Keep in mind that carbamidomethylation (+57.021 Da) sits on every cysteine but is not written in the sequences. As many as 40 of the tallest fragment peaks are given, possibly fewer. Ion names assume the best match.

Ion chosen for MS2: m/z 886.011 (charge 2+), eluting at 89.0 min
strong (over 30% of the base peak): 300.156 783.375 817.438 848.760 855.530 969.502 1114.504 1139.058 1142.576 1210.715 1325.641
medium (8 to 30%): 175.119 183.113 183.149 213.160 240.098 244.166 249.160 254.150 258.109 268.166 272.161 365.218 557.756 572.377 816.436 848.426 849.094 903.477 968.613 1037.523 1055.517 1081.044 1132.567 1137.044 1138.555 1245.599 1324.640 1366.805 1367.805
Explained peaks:
572.377,y5
855.530,y8 +PSV
968.613,y9 +L
1210.715,y11 +NQ
1366.805,y13 +GV
249.160,a2
1367.805,y13 13C
Candidate sequences:
* LYQGVNQLPSVIQALK (confidence 90%)
Chemical formula: C81H135N21O23 | Monoisotopic mass: 1770.0040 Da | Matched intensity: 24% | Order taken from the database: L1-Q3, G4-V5, N6-Q7, P9-V11, I12-K16

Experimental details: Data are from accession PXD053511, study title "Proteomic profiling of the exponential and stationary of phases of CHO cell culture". Sample from Cricetulus griseus. A non-antibody-producing CHO-K1GS cell line was grown in shake flasks to compare the proteome of exponential and stationary growth phases. Cells were harvested at 96 h (exponential, n = 4 flasks) and at 168 h (stationary, n = 4 flasks) after seeding. The sample: strain: CHO-K1GS (non-antibody producing); material: cell pellet; medium: CD FortiCHO with 4 mM L-glutamine; treatment: cycloheximide before harvest; dose: 100 µg/ml for 5 min; time: 96 h (exponential phase). Proteins were proteolysed with trypsin. MS/MS on Orbitrap Eclipse, fragmentation by HCD.